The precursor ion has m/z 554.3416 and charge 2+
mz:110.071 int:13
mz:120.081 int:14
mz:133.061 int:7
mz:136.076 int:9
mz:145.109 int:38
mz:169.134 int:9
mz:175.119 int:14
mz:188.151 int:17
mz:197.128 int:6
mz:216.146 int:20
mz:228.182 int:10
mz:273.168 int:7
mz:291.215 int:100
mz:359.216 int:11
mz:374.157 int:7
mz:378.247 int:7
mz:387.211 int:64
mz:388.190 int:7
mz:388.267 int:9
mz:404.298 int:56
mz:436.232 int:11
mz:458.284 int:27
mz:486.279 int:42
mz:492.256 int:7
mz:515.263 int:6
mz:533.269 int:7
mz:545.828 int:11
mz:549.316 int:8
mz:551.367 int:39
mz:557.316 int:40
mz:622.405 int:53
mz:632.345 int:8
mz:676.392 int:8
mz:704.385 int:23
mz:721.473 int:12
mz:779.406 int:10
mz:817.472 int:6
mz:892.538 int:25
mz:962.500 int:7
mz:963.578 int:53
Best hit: [iTRAQ4plex]-AGNVAFLK[iTRAQ4plex] (prob. 99%)
Modified residues: an iTRAQ 4-plex tag on the N-terminus and an iTRAQ 4-plex tag on K8; Molecular formula: C46[13C]6H86N12[15N]2O12; Share of listed intensity explained: 74%; Cleavages seen: 7 of 7; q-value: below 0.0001; Species: Mus musculus
Explained peaks:
- 291.215: y1
- 404.298: y2
- 551.367: y3
- 622.405: y4
- 721.473: y5
- 892.538: y7
- 216.146: b1
- 273.168: b2
- 387.211: b3
- 486.279: b4
- 557.316: b5
- 704.385: b6
- 817.472: b7
- 188.151: a1
- 359.216: a3
- 458.284: a4
- 676.392: a6
- 545.828: prec-NH3++
- 120.081: F immonium
- 145.109: intact tag

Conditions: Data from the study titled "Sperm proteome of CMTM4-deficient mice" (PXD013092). The sample was sourced from Mus musculus. Experimental condition: material: sperm; itraq mix: Cmtm4 knockout and wild type. The sample was digested using trypsin. The instrument was Q Exactive.